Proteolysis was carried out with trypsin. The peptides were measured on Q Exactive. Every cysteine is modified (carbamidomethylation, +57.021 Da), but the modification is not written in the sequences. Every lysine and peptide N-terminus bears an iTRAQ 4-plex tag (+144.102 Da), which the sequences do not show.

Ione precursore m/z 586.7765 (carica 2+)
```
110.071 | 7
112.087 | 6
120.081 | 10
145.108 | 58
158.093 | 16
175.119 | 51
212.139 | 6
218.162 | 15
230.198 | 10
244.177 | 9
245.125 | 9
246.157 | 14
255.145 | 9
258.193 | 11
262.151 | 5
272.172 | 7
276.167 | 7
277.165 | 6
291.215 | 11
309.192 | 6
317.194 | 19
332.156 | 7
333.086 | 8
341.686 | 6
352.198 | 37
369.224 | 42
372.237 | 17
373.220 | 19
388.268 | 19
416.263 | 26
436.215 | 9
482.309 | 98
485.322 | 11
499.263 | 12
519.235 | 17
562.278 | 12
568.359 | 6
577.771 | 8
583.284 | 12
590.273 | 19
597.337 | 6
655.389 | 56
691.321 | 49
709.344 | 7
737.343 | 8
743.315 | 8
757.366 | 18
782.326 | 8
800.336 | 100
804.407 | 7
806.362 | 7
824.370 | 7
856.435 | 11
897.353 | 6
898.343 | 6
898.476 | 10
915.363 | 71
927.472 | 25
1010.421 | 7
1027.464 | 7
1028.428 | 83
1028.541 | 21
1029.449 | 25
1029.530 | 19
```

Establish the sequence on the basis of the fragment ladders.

The precursor m/z of 586.7765 at charge 2+ translates to a neutral mass of 1171.538 Da.

Take water plus a proton (19.018) as the start and read the y series from the C-terminus:
y1 175.119: +156.101 = R
y2 262.151: +87.032 = S
y4 436.215: +174.064 = possibly S + S
y5 583.284: +147.069 = F
y6 743.315: +160.031 = C(+57.02)
y7 800.336: +57.021 = G
y8 915.363: +115.027 = D
Difference between MH+ and the last y ion: 257.18 = L/I with the terminal +144.10

The b series goes from the N-terminus, and its starting value is a proton (1.007):
b1 258.193: +257.186 = L/I with the terminal +144.10
b2 373.220: +115.027 = D
b4 590.273: +217.053 = a gap, perhaps C(+57.02) + G
b5 737.343: +147.070 = F
b6 824.370: +87.027 = S
Spacing between the final b ion and MH+ minus water: 330.17 = unidentified residues

Between the cleavages of b 824.370 and y 262.151, by the precursor mass: 87.03 = S

The sequence assigned to this spectrum is LDGCFSSSR, and its computed mass is 1171.541 Da. The steps do not tell L from I, so the letters chosen there are not shown by the ladders.

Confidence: 99%
Ions assigned: {"112.09": "imm. R-NH3", "120.08": "imm. F", "145.11": "whole tag", "158.09": "y1-NH3", "175.12": "y1", "230.20": "a1", "245.13": "y2-NH3", "258.19": "b1", "262.15": "y2", "332.16": "y3-NH3", "333.09": "int DGC", "373.22": "b2", "436.22": "y4", "562.28": "a4", "577.77": "parent-H2O(2+)", "583.28": "y5", "590.27": "b4", "709.34": "a5", "737.34": "b5", "743.32": "y6", "782.33": "y7-H2O", "800.34": "y7", "806.36": "b6-H2O", "824.37": "b6", "897.35": "y8-H2O", "898.34": "y8-NH3", "915.36": "y8"}